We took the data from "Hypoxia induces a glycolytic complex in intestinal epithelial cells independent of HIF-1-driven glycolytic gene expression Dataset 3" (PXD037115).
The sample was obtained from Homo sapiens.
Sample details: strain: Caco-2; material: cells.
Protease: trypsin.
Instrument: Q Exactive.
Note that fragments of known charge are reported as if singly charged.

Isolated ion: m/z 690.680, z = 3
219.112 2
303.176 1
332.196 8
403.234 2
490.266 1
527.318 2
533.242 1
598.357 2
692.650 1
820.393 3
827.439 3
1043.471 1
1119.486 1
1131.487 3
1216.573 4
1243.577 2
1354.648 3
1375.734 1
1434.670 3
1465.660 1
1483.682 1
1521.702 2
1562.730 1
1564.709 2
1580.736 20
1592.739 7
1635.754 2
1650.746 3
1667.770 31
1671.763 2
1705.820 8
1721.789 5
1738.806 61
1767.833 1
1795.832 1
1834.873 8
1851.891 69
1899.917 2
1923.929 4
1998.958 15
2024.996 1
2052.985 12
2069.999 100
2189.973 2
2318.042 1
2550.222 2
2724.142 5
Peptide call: AFLASPEYVNLPINGNGKQ + a potassium ion in place of a proton (+37.956 Da) (site open) (strong, 90%)
Neutral mass: 2069.018 Da
Identified fragments:
2069.999 → precursor+
1851.891 → y17+
1738.806 → b16+
1667.770 → y15+
1580.736 → y14+
1998.958 → y18+
332.196 → b3+
1834.873 → y17-NH3+
1721.789 → b16-NH3+
1923.929 → b18+
827.439 → y8+
1650.746 → y15-NH3+
403.234 → b4+
219.112 → b2+
1243.577 → b11+
1795.832 → b17+
490.266 → b5+
1767.833 → a17+
1562.730 → y14-H2O+
1483.682 → y13+